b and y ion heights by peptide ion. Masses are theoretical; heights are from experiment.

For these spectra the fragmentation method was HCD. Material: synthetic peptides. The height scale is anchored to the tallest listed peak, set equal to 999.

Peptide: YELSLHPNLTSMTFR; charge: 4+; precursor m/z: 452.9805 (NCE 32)
{175.12, 279} [y1] {212.12, 27} [y3++] {293.11, 491} [b2] {322.19, 432} [y2] {406.20, 59} [b3] {423.24, 999} [y3] {477.74, 46} [b8++] {485.24, 40} [y8++] {506.27, 30} [y13+++] {549.28, 82} [y14+++]
{554.28, 79} [y4] {641.31, 144} [y5] {702.36, 36} [y12++] {742.36, 32} [y6] {743.37, 57} [b6] {1066.54, 54} [y9] {1067.55, 57} [b9]

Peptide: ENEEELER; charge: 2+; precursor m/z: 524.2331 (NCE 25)
{175.12, 335} [y1] {244.09, 175} [b2] {304.16, 661} [y2] {373.14, 77} [b3] {402.69, 58} [y6++] {417.25, 855} [y3] {459.71, 75} [y7++] {502.18, 20} [b4] {546.29, 999} [y4] {631.22, 18} [b5]
{675.33, 723} [y5] {744.30, 7} [b6] {804.37, 583} [y6] {873.35, 5} [b7] {918.42, 57} [y7]

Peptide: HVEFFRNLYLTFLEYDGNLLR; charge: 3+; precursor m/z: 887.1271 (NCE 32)
{175.12, 487} [y1] {237.13, 999} [b2] {288.20, 82} [y2] {344.19, 55} [y6++] {366.18, 131} [b3] {401.29, 99} [y3] {465.73, 114} [b7++] {522.27, 331} [b8++] {572.35, 838} [y5] {603.81, 619} [b9++]
{660.35, 559} [b10++] {687.38, 436} [y6] {710.87, 588} [b11++] {784.41, 228} [b12++] {840.95, 121} [b13++] {850.44, 777} [y7] {865.46, 162} [y14++] {905.47, 178} [b14++] {979.48, 879} [y8] {1043.54, 128} [b8]
{1074.07, 90} [y17++] {1092.57, 583} [y9] {1147.60, 154} [y18++] {1206.61, 234} [b9] {1212.12, 884} [y19++] {1239.64, 337} [y10] {1261.66, 335} [y20++] {1319.69, 115} [b10] {1340.68, 264} [y11] {1420.74, 99} [b11]

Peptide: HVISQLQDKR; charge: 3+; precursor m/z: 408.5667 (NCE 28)
{152.11, 154} [y2++] {175.12, 432} [y1] {237.13, 563} [b2] {303.21, 858} [y2] {330.20, 136} [y5++] {350.22, 215} [b3] {418.24, 547} [y3] {437.25, 296} [b4] {437.74, 384} [y7++] {494.28, 839} [y8++]
{543.82, 437} [y9++] {546.30, 999} [y4] {565.31, 801} [b5] {659.38, 426} [y5] {678.39, 109} [b6] {874.47, 142} [y7]

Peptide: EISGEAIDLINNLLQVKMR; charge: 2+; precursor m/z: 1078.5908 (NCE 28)
{175.12, 207} [y1] {306.16, 203} [y2] {434.25, 520} [y3] {516.23, 141} [b5] {533.32, 262} [y4] {587.27, 517} [b6] {661.38, 378} [y5] {700.35, 242} [b7] {728.92, 44} [y12++] {774.47, 300} [y6]
{785.46, 145} [y13++] {815.38, 380} [b8] {820.98, 269} [y14++] {885.50, 57} [y15++] {887.55, 173} [y7] {914.01, 217} [y16++] {928.46, 322} [b9] {957.53, 596} [y17++] {1001.59, 237} [y8] {1014.07, 135} [y18++]
{1041.55, 204} [b10] {1115.64, 999} [y9] {1228.72, 591} [y10] {1341.80, 397} [y11] {1382.72, 76} [b13] {1456.83, 752} [y12] {1569.91, 202} [y13]

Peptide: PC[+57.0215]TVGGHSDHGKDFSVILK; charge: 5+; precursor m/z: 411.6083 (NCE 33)
{147.11, 953} [y1] {187.14, 87} [y3++] {236.68, 24} [y4++] {258.09, 462} [b2] {260.20, 999} [y2] {350.15, 53} [b10+++] {355.16, 102} [b7++] {359.14, 262} [b3] {373.28, 534} [y3] {398.67, 32} [b8++]
{411.24, 285} [y7++] {450.19, 67} [b13+++] {456.19, 78} [b9++] {458.21, 51} [b4] {472.35, 115} [y4] {499.22, 27} [b14+++] {528.23, 56} [b15+++] {553.23, 71} [b11++] {572.25, 36} [b6] {617.28, 44} [b12++]
{674.79, 74} [b13++] {709.31, 109} [b7] {911.37, 29} [b9]